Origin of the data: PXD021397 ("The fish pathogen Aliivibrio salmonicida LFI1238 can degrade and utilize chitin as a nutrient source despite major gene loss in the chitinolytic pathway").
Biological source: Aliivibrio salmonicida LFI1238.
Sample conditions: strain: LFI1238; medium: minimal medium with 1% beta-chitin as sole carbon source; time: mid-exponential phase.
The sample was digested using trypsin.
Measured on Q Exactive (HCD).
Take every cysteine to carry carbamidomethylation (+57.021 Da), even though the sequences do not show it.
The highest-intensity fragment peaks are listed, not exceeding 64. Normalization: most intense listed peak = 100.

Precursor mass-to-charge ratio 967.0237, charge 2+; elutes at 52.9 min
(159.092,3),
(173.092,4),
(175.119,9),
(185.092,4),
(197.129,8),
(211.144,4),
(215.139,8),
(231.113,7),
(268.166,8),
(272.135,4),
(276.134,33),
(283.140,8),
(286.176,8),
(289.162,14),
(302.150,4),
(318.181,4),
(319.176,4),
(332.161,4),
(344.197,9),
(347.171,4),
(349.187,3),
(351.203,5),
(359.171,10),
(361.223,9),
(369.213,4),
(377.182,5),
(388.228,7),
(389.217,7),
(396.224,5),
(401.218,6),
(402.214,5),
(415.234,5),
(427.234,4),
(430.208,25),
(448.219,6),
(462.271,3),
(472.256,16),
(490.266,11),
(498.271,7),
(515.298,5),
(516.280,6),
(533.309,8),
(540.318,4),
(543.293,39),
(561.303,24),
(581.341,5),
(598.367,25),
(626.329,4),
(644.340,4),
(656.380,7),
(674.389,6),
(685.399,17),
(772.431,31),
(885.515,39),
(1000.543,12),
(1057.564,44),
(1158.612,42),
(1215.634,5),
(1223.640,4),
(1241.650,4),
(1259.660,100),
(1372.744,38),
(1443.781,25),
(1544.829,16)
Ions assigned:
- 173.092: TA internal
- 175.119: y1
- 185.092: SP internal
- 197.129: LT-H2O internal
- 211.144: PL internal
- 215.139: LT internal
- 268.166: LTA-H2O internal
- 272.135: y2-NH3
- 276.134: b3
- 286.176: LTA internal
- 289.162: y2
- 318.181: GFL internal
- 361.223: a4
- 388.228: y3
- 389.217: b4
- 462.271: a5
- 472.256: b5-H2O
- 490.266: b5
- 533.309: a6
- 543.293: b6-H2O
- 561.303: b6
- 581.341: y5-NH3
- 598.367: y5
- 656.380: b7-H2O
- 674.389: b7
- 685.399: y6
- 772.431: y7
- 885.515: y8
- 1000.543: y9
- 1057.564: y10
- 1158.612: y11
- 1241.650: y12-H2O
- 1259.660: y12
- 1372.744: y13
- 1443.781: y14
- 1544.829: y15
Leading candidate: AGFLTAITTGDISSPLVNR (confidence 0.99)
Theoretical neutral mass: 1932.0316 Da | Precursor error: +0.6 ppm | Intensity explained: 79% | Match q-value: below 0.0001 | From protein: Aconitate hydratase B (acnB, B6EL27) | Residues: 65-83 | Species: Aliivibrio salmonicida | Observed mass: 1932.033 Da | Order taken from the database: A1-F3, P15-L16